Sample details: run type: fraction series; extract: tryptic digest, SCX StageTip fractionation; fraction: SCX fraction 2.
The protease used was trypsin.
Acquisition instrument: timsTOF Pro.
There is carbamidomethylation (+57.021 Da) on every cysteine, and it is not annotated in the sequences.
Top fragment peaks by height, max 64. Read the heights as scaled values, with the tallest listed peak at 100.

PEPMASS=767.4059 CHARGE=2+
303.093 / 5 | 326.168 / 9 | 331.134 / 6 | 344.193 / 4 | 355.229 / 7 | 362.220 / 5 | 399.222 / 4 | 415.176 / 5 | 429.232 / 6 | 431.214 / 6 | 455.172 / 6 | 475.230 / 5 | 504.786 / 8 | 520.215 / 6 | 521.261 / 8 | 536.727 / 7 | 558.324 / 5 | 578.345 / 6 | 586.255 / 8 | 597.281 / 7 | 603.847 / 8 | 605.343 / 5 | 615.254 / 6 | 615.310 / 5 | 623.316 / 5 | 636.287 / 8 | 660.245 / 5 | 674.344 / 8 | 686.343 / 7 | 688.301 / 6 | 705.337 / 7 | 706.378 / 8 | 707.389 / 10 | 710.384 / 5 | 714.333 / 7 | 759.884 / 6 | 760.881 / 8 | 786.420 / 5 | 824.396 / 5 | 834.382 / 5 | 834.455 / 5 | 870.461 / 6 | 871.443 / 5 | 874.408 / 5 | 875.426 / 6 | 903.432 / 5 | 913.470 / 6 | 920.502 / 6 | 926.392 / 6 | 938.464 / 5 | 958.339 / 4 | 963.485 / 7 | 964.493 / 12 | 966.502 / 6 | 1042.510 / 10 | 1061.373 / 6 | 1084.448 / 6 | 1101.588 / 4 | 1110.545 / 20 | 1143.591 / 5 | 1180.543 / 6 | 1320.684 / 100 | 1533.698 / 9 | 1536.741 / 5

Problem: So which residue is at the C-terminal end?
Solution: Arginine, i.e. R.

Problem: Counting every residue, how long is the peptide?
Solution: The peptide has 13 residues.

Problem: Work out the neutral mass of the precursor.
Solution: 1532.797 Da. Working: subtract the proton mass 1.00728 from the m/z, then multiply by 2.

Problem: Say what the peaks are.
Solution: 615.310 = internal PLFEQ; 686.343 = internal PLFEQA; 706.378 = y6; 710.384 = y12^2; 834.455 = y7; 963.485 = y8; 1110.545 = y9; 1320.684 = y11

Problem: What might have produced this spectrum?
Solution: NVPLFEQALEFAR
Estimated confidence: 99%
Alternative assignments: n/a

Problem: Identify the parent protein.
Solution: Isoaspartyl dipeptidase (iadA, P39377), residues 234 to 246.